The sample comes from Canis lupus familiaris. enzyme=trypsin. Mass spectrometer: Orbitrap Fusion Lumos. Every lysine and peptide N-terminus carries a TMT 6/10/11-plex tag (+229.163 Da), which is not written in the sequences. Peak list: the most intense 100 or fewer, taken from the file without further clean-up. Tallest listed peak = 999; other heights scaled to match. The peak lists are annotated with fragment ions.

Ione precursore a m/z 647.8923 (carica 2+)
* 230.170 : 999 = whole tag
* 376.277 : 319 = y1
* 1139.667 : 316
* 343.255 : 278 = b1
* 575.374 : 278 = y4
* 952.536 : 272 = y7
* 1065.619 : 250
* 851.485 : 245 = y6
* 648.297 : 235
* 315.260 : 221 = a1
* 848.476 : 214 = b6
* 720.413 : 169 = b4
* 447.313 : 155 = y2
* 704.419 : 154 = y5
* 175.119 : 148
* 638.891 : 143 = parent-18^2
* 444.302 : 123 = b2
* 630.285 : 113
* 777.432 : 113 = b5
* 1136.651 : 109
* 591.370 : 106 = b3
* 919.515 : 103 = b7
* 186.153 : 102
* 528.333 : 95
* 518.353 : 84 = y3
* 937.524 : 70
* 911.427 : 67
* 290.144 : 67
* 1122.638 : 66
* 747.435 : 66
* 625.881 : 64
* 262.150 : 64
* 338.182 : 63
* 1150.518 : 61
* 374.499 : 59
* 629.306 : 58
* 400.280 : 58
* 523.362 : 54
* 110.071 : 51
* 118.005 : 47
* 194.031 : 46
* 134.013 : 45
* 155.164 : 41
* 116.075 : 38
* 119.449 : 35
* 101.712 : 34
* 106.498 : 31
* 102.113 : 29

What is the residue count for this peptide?
8 residues.

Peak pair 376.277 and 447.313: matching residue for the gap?
Observed difference: 71.036. Matching residue: alanine (A). Residue mass: 71.037.

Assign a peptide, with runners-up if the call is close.
LTFEGAAK (prob. 0.99)

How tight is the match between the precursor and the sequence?
From the calculated m/z, 647.8922, an error of +0.2 ppm follows.

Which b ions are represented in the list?
b1, b2, b3, b4, b5, b6 and b7.